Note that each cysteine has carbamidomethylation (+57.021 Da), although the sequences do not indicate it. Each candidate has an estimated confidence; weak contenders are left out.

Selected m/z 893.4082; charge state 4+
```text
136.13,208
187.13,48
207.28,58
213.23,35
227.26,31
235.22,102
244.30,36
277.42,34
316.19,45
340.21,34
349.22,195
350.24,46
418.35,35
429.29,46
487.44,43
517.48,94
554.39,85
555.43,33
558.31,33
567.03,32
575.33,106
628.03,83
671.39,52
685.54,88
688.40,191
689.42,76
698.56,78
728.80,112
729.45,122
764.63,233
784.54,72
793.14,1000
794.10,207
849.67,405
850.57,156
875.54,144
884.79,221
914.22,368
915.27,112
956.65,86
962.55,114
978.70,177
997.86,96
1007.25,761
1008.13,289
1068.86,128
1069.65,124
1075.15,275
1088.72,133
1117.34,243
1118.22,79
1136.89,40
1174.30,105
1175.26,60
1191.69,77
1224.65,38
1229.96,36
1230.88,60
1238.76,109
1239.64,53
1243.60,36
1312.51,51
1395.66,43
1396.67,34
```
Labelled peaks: {"y4": 554.39, "y12++": 628.03, "y13++": 685.54, "y15++": 764.63, "y16++": 793.14, "y17++": 849.67, "y17+++": 567.03, "y18++": 914.22, "y19++": 978.70, "y20++": 1007.25, "y21++": 1088.72, "y22++": 1117.34, "y23++": 1174.30, "y24++": 1238.76, "y25++": 1312.51, "y25+++": 875.54, "y30+++": 1075.15, "b2": 235.22, "b3": 349.22, "b5": 575.33, "b6": 688.40, "b10": 1224.65, "b12": 1395.66, "b4-NH3": 429.29, "b5-NH3": 558.31, "b6-NH3": 671.39, "a2": 207.28, "imm. Y": 136.13, "b3 13C": 350.24, "y4 13C": 555.43, "b6 13C": 689.42, "b12 13C": 1396.67}
Potential peptides:
- YANPEIM[+15.9949]IM[+15.9949]ENGYGEELGASDSVAVGTADHNRK [99%]
PTMs: oxidation on M7 and oxidation on M9; Theoretical neutral mass: 3569.6039 Da; Bond coverage: 18 of 32; Precursor neutral mass: 3569.604 Da

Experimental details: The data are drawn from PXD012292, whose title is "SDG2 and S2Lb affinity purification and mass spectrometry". Species sampled: Arabidopsis thaliana. Recorded for this sample: material: seedlings; time: 10 days old. Cleaved with trypsin. The experiment used Orbitrap Fusion as its mass spectrometer. MS2 resolution: low (0.5 m/z tolerance).